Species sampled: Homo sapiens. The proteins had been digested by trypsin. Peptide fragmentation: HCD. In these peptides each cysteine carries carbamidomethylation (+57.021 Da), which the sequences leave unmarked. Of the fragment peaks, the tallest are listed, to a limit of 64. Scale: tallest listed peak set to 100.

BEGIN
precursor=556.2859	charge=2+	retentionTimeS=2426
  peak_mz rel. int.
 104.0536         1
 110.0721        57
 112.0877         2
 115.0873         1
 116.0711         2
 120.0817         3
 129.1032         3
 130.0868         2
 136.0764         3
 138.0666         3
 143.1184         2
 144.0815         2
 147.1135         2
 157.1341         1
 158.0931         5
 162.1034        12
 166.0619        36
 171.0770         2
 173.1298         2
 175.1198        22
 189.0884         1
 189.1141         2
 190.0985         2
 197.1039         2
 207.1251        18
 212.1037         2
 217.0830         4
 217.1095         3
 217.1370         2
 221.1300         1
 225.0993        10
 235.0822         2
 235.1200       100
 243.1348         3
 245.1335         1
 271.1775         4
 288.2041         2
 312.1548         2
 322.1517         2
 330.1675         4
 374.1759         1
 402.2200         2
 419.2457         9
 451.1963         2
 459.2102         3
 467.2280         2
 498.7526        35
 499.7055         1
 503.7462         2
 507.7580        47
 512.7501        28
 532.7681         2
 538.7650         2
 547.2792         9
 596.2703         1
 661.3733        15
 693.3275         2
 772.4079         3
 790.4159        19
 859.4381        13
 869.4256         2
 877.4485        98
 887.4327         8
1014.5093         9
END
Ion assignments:
104.05 Imm-M
110.07 Imm-H
112.09 Imm-R-NH3
158.09 y1-NH3
175.12 y1
189.09 int(SE-CO)
197.10 int(HS-CO)
207.13 a2
217.08 int(SE)
217.11 b2-H2O
217.14 int(ML-CO)
225.10 int(HS)
235.12 b2
243.13 int(EL)
245.13 int(ML)
271.18 y2-NH3
288.20 y2
312.15 int(SEL-H2O)
322.15 b3
330.17 int(SEL)
374.18 int(LEM)
402.22 y3-NH3
419.25 y3
451.20 b4
459.21 int(SELE)
467.23 int(HSEL)
498.75 y8-H2O 2+
507.76 y8 2+
547.28 p-H2O 2+
661.37 y5
693.33 b6
772.41 y6-H2O
790.42 y6
859.44 y7-H2O
877.45 y7
1014.51 y8
Assignment: PHSELEMLR
P(correct): 99%
Not ruled out: none in contention
Molecular formula: C47H78N14O15S; Monoisotopic mass: 1110.5492 Da; Precursor mass error: +7.3 ppm; Bonds covered: 7 of 8; Protein: von Willebrand factor A domain-containing protein 8 (VWA8, A3KMH1); Species: Homo sapiens; Order not fixed by the main ion series: L5-E6